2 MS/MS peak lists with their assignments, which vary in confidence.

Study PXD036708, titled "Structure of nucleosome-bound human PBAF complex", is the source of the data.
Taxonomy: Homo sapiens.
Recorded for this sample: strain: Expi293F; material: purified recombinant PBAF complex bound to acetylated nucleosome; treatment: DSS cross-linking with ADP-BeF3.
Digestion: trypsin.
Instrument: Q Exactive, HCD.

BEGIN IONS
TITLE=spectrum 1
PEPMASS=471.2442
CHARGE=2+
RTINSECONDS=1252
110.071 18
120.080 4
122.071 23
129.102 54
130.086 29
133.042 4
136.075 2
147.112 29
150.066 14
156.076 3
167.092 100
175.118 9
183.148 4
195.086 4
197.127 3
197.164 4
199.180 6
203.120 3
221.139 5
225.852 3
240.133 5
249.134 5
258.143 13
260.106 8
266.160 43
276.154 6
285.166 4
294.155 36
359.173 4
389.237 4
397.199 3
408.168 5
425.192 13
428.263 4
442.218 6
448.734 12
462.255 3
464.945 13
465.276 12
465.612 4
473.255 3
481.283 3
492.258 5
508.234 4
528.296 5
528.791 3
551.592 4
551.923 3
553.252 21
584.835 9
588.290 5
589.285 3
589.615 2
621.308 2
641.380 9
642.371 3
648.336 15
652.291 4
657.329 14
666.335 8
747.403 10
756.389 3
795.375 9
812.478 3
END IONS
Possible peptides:
  (cam)-HVMQLEK [about even, 50%]
  H(cam)VMQLEK [about even, 40%]
The site of the modification is ambiguous.
Organism: Homo sapiens
Matched peaks for the first candidate:
| m/z | ion |
|---|---|
| 110.07 | H immonium |
| 129.10 | y1-18 |
| 130.09 | y1-17 |
| 147.11 | y1 |
| 167.09 | a1 |
| 195.09 | b1 |
| 258.14 | y2-18 |
| 260.11 | internal MQ |
| 266.16 | a2 |
| 276.15 | y2 |
| 294.16 | b2 |
| 359.17 | internal VMQ |
| 389.24 | y3 |
| 397.20 | a3 |
| 425.19 | b3 |
| 553.25 | b4 |
| 648.34 | y5 |
| 666.34 | b5 |
| 747.40 | y6 |
| 795.38 | b6 |

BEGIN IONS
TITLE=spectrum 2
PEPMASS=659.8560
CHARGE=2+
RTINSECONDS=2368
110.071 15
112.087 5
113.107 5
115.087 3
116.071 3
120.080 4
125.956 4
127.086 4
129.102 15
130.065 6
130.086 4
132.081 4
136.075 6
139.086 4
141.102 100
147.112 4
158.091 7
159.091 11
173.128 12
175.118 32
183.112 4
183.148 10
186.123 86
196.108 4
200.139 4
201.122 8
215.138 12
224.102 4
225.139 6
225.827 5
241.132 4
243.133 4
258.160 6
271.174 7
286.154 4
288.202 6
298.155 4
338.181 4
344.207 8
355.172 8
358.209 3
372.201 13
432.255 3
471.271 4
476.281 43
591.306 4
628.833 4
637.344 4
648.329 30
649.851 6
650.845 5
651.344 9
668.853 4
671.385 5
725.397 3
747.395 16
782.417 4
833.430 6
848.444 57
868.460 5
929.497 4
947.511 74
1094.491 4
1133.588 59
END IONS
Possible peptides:
  (cam)-KWVTVGDTSLR [about even, 55%]
  K(cam)WVTVGDTSLR [less likely, 35%]
The site of the modification is ambiguous.
Matched peaks for the first candidate:
| m/z | ion |
|---|---|
| 112.09 | R-17 immonium |
| 158.09 | y1-17 |
| 159.09 | W immonium |
| 173.13 | internal VT-28 |
| 175.12 | y1 |
| 183.11 | internal VT-18 |
| 186.12 | b1 |
| 201.12 | internal VT |
| 258.16 | internal WV-28 |
| 271.17 | y2-17 |
| 286.15 | internal WV |
| 288.20 | y2 |
| 344.21 | a2 |
| 355.17 | b2-17 |
| 358.21 | y3-17 |
| 372.20 | b2 |
| 471.27 | b3 |
| 476.28 | y4 |
| 591.31 | y5 |
| 648.33 | y6 |
| 650.85 | precursor-18^2+ |
| 651.34 | precursor-17^2+ |
| 671.39 | b5 |
| 747.40 | y7 |
| 848.44 | y8 |
| 929.50 | y9-18 |
| 947.51 | y9 |
| 1133.59 | y10 |